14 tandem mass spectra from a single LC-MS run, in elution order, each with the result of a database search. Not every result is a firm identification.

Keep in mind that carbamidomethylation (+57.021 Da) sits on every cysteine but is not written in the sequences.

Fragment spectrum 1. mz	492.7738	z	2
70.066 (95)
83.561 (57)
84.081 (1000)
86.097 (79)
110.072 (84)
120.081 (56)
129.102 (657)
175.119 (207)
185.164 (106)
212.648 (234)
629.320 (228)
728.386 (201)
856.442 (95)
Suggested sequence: KQVSHMVR 0.95
Modifications: none
Molecular formula: C41H73N15O11S
Mass error: -0.4 ppm
Protein: Cobaltochelatase subunit CobS (HYPDE_39008, N0BGB3)
Location: 249-256
Neutral mass: 983.533 Da
Peak identities:
- 175.12: y1
- 629.32: y5
- 728.39: y6
- 856.44: y7
- 84.08: immonium K-NH3
- 110.07: immonium H

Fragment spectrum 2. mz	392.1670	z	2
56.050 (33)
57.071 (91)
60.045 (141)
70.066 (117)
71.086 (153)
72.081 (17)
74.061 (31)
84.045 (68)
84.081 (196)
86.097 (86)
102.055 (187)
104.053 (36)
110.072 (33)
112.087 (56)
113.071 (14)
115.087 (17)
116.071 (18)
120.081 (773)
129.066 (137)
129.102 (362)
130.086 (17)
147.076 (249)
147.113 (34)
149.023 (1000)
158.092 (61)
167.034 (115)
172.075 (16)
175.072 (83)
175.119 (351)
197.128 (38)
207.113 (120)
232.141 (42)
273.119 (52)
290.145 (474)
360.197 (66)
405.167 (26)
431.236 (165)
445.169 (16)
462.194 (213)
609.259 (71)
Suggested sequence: SSFGDDR 0.90
Modifications: none
Molecular formula: C31H46N10O14
Mass error: -0.1 ppm
Neutral mass: 782.319 Da
Peak identities:
- 175.12: y1
- 290.15: y2
- 405.17: y3
- 462.19: y4
- 609.26: y5
- 175.07: b2
- 158.09: y1-NH3
- 273.12: y2-NH3
- 445.17: y4-NH3
- 60.05: a1
- 147.08: a2
- 112.09: immonium R-NH3
- 120.08: immonium F

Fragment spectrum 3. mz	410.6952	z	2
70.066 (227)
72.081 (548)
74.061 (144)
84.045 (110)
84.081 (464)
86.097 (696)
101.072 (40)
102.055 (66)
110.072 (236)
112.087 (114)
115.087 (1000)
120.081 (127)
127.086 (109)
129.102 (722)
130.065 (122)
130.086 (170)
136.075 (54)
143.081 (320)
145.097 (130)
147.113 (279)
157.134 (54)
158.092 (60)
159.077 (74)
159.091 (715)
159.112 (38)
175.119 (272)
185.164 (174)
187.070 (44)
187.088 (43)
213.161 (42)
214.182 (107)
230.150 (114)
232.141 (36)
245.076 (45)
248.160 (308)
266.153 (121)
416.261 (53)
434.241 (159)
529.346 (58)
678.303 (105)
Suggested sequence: AADEWTK 0.65
Neutral mass: 819.376 Da
Peak identities:
- 147.11: y1
- 248.16: y2
- 434.24: y3
- 678.30: y5
- 143.08: b2
- 129.10: y1-H2O
- 130.09: y1-NH3
- 230.15: y2-H2O
- 115.09: a2
- 74.06: immonium T
- 84.05: immonium E-H2O
- 84.08: immonium K-NH3
- 102.06: immonium E
- 159.09: immonium W

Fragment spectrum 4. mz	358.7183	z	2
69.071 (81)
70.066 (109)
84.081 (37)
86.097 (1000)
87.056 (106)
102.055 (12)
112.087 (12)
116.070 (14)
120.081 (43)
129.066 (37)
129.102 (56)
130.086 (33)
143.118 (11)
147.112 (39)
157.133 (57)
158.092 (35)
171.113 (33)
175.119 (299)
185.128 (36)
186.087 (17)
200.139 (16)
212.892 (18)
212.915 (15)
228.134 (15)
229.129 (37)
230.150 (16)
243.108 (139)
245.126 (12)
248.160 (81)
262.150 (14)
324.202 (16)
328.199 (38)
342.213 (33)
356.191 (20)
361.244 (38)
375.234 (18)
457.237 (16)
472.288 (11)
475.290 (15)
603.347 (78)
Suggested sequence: GANITIK 0.55; alternatively AANVITK 0.05
More than one sequence is compatible with the scan.
Neutral mass: 715.422 Da
Peak identities, assuming the first:
- 147.11: y1
- 361.24: y3
- 129.07: b2
- 243.11: b3
- 356.19: b4
- 457.24: b5
- 129.10: y1-H2O
- 130.09: y1-NH3
- 328.20: a4
- 158.09: internal AN-CO
- 186.09: internal AN
- 200.14: internal NI-CO
- 228.13: internal NI
- 84.08: immonium K-NH3
- 86.10: immonium L/I
- 87.06: immonium N

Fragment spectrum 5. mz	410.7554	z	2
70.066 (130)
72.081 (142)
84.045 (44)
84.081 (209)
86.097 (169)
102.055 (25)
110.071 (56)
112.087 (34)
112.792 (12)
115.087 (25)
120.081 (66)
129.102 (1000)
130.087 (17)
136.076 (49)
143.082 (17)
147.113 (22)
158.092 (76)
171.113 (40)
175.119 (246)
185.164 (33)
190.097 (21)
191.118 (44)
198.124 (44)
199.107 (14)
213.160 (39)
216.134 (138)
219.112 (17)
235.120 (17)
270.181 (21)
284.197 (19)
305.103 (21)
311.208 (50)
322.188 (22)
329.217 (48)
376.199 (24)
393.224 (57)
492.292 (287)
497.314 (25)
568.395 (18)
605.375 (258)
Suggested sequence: KSLGFLR 0.20; alternatively KSLGFIR 0.20
These differ only by I and L, which have the same mass.
Neutral mass: 819.496 Da
Peak identities, assuming the first:
- 175.12: y1
- 492.29: y4
- 605.38: y5
- 216.13: b2
- 329.22: b3
- 158.09: y1-NH3
- 198.12: b2-H2O
- 199.11: b2-NH3
- 311.21: b3-H2O
- 84.08: immonium K-NH3
- 86.10: immonium L/I
- 112.09: immonium R-NH3
- 120.08: immonium F

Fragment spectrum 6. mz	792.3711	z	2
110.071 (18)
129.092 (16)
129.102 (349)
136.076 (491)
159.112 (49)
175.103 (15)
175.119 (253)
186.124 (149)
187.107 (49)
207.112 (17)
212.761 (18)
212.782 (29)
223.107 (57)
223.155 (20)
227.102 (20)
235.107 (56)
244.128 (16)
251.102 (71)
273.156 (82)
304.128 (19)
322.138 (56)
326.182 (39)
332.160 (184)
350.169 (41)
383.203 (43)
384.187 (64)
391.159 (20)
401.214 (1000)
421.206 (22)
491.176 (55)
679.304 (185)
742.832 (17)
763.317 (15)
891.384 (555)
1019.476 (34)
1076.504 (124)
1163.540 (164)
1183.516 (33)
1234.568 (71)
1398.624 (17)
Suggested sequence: none found
Neutral mass: 1582.728 Da

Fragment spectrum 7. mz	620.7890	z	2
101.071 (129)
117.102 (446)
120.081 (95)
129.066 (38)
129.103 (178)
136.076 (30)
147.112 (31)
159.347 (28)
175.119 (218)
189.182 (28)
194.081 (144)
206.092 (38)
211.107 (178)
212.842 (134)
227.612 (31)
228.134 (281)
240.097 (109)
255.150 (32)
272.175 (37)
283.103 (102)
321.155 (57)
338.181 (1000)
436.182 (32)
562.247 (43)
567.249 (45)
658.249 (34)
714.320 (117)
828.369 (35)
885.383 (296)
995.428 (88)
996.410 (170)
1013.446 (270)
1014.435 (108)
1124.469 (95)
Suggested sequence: unknown
Neutral mass: 1239.563 Da

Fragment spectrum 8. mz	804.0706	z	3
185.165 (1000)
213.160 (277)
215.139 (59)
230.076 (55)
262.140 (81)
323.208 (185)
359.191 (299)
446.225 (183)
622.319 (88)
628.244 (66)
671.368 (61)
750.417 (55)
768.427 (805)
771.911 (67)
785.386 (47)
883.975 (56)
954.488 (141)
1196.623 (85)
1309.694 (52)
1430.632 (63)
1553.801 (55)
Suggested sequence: unidentified
Neutral mass: 2409.190 Da

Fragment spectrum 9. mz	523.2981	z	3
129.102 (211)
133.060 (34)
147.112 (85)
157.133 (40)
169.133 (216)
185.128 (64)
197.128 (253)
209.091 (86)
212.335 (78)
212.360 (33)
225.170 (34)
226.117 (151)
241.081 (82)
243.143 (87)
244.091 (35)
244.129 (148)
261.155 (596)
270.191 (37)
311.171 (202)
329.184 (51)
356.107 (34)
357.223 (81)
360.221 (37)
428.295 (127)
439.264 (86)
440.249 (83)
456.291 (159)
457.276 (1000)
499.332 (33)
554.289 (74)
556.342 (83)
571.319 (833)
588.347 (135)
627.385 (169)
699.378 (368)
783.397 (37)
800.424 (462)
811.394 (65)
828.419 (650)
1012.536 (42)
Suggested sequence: unknown
Neutral mass: 1566.872 Da

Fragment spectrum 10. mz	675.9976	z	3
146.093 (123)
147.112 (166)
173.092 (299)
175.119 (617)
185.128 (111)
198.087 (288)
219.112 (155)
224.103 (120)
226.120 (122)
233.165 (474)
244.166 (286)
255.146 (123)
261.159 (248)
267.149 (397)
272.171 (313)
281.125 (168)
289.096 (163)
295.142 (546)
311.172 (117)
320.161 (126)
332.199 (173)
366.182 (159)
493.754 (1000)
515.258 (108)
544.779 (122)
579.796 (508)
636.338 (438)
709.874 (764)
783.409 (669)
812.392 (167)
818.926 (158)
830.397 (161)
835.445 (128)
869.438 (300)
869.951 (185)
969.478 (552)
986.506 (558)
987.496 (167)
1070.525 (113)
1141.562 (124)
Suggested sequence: unidentified
Neutral mass: 2024.971 Da

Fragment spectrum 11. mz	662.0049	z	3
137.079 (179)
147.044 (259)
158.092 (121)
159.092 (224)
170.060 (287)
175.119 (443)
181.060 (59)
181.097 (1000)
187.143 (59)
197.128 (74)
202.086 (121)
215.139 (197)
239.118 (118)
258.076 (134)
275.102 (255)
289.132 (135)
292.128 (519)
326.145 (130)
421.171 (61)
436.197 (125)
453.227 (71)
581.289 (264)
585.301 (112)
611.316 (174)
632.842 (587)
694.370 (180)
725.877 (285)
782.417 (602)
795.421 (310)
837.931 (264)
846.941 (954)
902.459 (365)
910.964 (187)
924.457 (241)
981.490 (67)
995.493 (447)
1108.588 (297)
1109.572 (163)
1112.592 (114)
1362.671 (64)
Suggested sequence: no peptide assigned
Neutral mass: 1982.993 Da

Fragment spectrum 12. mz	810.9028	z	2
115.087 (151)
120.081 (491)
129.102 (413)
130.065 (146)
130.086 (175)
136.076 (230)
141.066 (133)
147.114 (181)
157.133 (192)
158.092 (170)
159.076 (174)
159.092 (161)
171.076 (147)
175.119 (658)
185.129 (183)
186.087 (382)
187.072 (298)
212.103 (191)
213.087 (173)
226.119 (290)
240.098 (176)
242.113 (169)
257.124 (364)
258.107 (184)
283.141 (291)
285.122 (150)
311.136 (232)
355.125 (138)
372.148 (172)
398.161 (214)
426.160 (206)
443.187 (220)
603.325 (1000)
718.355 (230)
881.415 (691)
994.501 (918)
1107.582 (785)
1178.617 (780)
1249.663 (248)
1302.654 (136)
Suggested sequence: no peptide assigned
Neutral mass: 1619.791 Da

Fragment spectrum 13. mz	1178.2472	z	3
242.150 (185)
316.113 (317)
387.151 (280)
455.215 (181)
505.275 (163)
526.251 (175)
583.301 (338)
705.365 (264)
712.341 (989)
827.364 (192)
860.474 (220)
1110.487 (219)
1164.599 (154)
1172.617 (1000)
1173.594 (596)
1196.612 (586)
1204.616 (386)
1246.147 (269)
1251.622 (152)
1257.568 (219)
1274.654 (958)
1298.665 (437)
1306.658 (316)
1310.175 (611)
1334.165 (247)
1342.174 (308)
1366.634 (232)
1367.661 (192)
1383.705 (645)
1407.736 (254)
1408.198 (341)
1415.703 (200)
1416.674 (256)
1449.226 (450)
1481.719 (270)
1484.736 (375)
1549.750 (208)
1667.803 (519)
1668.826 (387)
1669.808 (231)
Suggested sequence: not identified
Neutral mass: 3531.720 Da

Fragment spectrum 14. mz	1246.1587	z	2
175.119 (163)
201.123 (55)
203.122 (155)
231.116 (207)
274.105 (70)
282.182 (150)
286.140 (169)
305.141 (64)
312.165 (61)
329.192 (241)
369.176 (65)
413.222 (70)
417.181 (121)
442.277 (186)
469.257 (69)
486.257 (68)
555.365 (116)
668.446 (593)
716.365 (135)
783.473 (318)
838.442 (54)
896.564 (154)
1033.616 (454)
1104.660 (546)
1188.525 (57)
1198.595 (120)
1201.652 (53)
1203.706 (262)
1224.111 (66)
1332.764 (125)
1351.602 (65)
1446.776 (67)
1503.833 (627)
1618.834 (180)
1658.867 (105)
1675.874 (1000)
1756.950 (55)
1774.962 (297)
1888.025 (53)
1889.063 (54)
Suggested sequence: not identified
Neutral mass: 2490.303 Da
A peptide near this m/z would explain some peaks: VMVGESLVGDGNEVAHIDLIIGPR, charge 2, m/z 1245.66; its peaks: y1 175.12, b2 231.12, y3 329.19, y4 442.28, y5 555.37, y6 668.45, b7 716.37, y7 783.47, y9 1033.62, y10 1104.66, y12 1332.76, y14 1503.83, y16 1675.87, y18 1888.03

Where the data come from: Species: Hyphomicrobium sp. MC8b. Cell pellets lysed in LDS buffer with bead beating; short SDS-PAGE, single gel band in-gel trypsin digestion; nanoLC C18 90-min gradient on Q Exactive HF, Top20 data-dependent HCD, label-free quantification. Sample details: strain: MC8b; material: cells; medium: mineral minimal medium; time: exponential phase; genome: PRJEB40967. For digestion, trypsin was used. The spectra were recorded on Q Exactive HF.